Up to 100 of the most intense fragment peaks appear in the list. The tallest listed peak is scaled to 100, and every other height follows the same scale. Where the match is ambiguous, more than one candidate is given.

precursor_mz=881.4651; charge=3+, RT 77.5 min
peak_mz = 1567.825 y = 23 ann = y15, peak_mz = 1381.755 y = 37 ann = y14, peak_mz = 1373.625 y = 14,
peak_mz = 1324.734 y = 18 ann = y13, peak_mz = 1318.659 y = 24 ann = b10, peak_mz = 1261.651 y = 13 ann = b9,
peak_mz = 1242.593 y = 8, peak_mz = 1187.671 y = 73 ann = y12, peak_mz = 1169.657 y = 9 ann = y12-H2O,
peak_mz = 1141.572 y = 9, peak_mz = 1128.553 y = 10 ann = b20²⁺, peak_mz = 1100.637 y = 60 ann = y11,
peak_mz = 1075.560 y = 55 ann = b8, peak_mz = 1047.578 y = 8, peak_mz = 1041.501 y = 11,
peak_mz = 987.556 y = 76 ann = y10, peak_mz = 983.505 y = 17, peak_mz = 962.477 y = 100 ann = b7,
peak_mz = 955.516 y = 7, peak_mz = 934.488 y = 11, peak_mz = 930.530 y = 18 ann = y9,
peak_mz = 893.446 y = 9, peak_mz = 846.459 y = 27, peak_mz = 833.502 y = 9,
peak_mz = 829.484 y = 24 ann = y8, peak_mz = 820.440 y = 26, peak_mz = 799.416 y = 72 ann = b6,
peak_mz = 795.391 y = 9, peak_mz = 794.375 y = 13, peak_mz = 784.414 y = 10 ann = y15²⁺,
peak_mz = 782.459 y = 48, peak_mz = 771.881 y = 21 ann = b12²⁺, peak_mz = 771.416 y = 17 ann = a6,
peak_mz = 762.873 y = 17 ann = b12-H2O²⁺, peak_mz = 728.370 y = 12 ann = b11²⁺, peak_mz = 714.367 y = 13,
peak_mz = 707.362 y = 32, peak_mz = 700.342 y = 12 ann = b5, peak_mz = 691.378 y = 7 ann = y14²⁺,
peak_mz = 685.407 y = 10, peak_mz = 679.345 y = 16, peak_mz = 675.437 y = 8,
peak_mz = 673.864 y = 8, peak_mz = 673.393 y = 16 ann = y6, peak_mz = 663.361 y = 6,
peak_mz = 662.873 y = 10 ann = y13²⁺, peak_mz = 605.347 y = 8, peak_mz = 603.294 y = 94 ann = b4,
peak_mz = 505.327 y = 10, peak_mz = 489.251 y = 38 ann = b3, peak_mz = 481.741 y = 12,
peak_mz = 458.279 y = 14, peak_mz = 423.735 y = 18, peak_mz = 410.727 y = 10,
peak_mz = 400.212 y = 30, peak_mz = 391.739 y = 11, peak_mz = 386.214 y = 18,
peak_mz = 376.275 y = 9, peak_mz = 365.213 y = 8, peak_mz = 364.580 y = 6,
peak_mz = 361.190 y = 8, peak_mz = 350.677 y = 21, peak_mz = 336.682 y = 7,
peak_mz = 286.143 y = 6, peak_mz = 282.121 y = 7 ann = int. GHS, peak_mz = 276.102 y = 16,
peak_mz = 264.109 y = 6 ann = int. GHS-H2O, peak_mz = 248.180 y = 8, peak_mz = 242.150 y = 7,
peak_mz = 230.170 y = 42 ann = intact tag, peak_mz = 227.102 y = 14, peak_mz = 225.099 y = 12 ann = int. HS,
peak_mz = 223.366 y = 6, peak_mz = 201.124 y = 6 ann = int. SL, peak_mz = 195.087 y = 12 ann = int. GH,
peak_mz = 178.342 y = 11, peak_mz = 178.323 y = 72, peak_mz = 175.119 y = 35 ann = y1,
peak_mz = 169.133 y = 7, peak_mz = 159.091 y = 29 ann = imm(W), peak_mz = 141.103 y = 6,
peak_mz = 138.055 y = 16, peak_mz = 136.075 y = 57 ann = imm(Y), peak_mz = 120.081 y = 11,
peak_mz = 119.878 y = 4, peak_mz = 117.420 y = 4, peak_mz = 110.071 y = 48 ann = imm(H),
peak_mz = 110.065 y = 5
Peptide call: (tmt)-SGDNPVYIWGHSLGTGVATNLVR
Reliability: secure, 99%
PTMs: a TMT 6/10/11-plex tag on the N-terminus
Theoretical neutral mass: 2641.3815 Da
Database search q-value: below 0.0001
Observed mass: 2641.373 Da
Residues the ladder does not order: S1-D3, G16-V17, A18-N20, L21-V22

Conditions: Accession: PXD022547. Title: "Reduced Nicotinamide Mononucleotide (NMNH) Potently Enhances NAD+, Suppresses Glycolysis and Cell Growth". The sample derives from Homo sapiens. Sample conditions: material: cultured cells. Enzymatic digestion was performed using trypsin. The fragmentation method was HCD, and the measurements were made on Orbitrap Fusion Lumos.